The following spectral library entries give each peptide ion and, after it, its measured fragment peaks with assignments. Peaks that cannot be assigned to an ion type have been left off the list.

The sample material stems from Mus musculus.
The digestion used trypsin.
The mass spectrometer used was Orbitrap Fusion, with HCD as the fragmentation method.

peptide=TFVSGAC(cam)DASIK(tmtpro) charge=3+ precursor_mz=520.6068
120.081 13 imm(F)
159.076 3 AS internal
216.099 3 SGA internal
221.129 48 a2
249.124 22 b2
276.065 10 C(cam)D internal
305.215 11 whole tag
315.167 4 VSGA internal
347.103 7 AC(cam)D internal
348.193 3 b3
451.321 100 y1
563.281 4 b6
564.405 22 y2
651.437 21 y3
722.474 3 y4
837.505 4 y5
838.341 4 b8
Assignment confidence: confident

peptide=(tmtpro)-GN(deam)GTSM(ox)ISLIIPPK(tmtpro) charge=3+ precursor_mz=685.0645
274.691 25 y2^2
305.215 15 whole tag
323.217 28 y3^2
451.322 100 y1
477.265 12 b2
548.375 66 y2
635.334 12 b4
645.428 93 y3
704.356 12 b5-H2O
722.368 20 b5
758.513 11 y4
869.404 28 b6
1051.508 19 b8-H2O
1182.605 14 b9
Assignment confidence: confident

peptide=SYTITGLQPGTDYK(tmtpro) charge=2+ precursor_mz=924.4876
136.076 4 imm(Y)
187.144 5 TI-CO internal
215.139 7 TI internal
223.108 9 a2
251.103 10 b2
254.151 3 ITG-H2O internal
272.161 8 ITG internal
305.215 5 whole tag
334.140 21 b3-H2O
352.151 12 b3
371.156 3 PGTD internal
385.246 3 ITGL internal
447.224 6 b4-H2O
451.321 19 y1
547.795 5 y7-H2O^2
566.285 3 b5
605.295 4 b6-H2O
614.385 25 y2
729.412 8 y3
830.458 5 y4
887.481 10 y5
966.527 6 y6-H2O
984.534 100 y6
1094.581 9 y7-H2O
1095.566 14 y7-NH3
1112.590 3 y7
1282.704 4 y9
1383.751 4 y10
Assignment confidence: confident

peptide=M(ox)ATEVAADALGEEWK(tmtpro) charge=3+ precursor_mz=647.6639
102.055 12 imm(E)
159.092 27 imm(W)
219.080 8 b2
305.215 29 whole tag
310.690 13 y2-NH3^2
449.168 8 b4
451.321 100 y1
530.230 9 b5-H2O
541.285 26 y12^3
548.242 9 b5
601.263 9 b6-H2O
637.400 39 y2
766.442 9 y3
805.340 14 b8
876.380 18 b9
952.505 14 y5
Assignment confidence: probable